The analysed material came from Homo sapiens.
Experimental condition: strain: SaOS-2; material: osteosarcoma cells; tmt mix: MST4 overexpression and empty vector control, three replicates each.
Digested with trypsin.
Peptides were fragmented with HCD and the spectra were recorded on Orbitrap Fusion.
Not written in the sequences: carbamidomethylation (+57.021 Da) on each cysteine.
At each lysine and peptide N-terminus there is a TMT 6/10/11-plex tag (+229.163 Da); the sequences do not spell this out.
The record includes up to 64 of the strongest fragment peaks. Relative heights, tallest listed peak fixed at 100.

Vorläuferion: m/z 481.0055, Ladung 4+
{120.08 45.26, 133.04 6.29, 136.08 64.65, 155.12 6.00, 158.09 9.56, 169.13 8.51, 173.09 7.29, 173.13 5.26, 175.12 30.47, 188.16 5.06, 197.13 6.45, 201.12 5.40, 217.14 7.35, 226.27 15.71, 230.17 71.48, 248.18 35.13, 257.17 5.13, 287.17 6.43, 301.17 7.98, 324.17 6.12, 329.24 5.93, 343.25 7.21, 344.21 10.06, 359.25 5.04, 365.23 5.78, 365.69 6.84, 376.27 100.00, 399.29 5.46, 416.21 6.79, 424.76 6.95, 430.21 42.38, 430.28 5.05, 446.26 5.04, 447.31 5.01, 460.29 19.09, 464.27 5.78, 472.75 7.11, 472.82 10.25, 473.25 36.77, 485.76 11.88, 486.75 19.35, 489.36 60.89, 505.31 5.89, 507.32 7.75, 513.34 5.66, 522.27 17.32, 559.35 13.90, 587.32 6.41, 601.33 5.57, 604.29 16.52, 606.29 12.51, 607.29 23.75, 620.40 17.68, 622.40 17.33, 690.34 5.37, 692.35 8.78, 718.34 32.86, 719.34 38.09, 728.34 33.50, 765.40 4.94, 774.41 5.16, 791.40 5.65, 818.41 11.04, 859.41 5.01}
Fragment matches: 175.12 is y(1) +R, 359.25 is y(3) +AL, 460.29 is y(4) +T, 559.35 is y(5) +V, 464.27 is b(2) +FS, 601.33 is b(3) +H, 301.17 is b(3)(2+), 365.69 is b(4)(2+) +E, 859.41 is b(5) +E, 430.21 is b(5)(2+), 486.75 is b(6)(2+) +I, 522.27 is b(7)(2+) +A, 158.09 is y(1)-NH3, 587.32 is y(11)-H2O(2+), 446.26 is b(2)-H2O, 120.08 is immonium F, 230.17 is intact tag
Candidate peptides:
  FSHEEIAM(+15.99)ATVTALR (99%)
Modifications: oxidation on M8
Formula: C81[13C]4H138N21[15N]O26S
Monoisotopic mass: 1919.9978 Da
Precursor mass error: -2.5 ppm
Share of listed intensity explained: 30%
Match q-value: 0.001
Protein match: Fructose-bisphosphate aldolase A (ALDOA, P04075)
Organism: Homo sapiens